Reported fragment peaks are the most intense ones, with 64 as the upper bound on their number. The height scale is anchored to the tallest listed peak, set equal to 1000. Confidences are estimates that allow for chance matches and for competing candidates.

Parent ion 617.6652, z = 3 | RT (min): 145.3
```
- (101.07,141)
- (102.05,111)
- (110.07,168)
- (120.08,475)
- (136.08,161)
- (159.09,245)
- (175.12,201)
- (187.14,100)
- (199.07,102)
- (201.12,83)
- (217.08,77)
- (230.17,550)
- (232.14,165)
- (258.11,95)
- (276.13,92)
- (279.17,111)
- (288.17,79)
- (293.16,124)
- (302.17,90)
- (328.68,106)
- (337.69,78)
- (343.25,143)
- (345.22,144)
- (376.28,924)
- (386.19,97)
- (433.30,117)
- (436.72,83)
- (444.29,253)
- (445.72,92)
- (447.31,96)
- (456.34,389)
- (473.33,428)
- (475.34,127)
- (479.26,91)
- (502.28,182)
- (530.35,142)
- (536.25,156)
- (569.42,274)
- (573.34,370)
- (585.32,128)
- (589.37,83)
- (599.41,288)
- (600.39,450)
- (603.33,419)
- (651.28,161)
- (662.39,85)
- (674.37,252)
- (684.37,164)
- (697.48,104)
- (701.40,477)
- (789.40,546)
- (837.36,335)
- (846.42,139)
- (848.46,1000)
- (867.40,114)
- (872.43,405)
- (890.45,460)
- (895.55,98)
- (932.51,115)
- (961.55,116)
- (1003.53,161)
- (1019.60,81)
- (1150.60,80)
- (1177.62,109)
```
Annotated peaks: 175.12 [y1 +R], 232.14 [y2 +G], 345.22 [y3 +L], 444.29 [y4 +V], 573.34 [y5 +E], 701.40 [y6 +Q], 848.46 [y7 +F], 961.55 [y8 +L], 1177.62 [y10 +DT], 502.28 [b3 +(+229.16)-ASN], 603.33 [b4 +T], 674.37 [b5 +A], 789.40 [b6 +D], 890.45 [b7 +T], 1003.53 [b8 +L], 1150.60 [b9 +F], 684.37 [y6-NH3], 585.32 [b4-H2O], 872.43 [b7-H2O], 199.07 [internal DT-H2O], 217.08 [internal DT], 258.11 [internal QE], 276.13 [internal FQ], 101.07 [imm Q], 102.05 [imm E], 120.08 [imm F], 230.17 [tag ion]
Interpretation: (+229.16)-ASNTADTLFQEVLGR
How sure: 99%
Also possible: -
Theoretical neutral mass: 1849.9737 Da; Precursor mass error: +0.0 ppm; Explained intensity: 53%; Bond coverage: 12 of 14; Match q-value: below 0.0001; Protein match: Exocyst complex component 2 (EXOC2, A0ABI8A8Z5); Species: Felis catus
Apparently also in the isolation window: (+229.16)-LLIQESVWDETMR [z=3] - 456.34 [b2], 536.25 [y4], 569.42 [b3], 651.28 [y5], 697.48 [b4], 837.36 [y6]

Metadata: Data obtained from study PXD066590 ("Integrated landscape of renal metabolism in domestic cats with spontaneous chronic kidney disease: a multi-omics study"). Organism of origin: Felis catus. The sample: material: kidney cortex. The enzyme used for digestion was trypsin. The instrument was Orbitrap Fusion Lumos.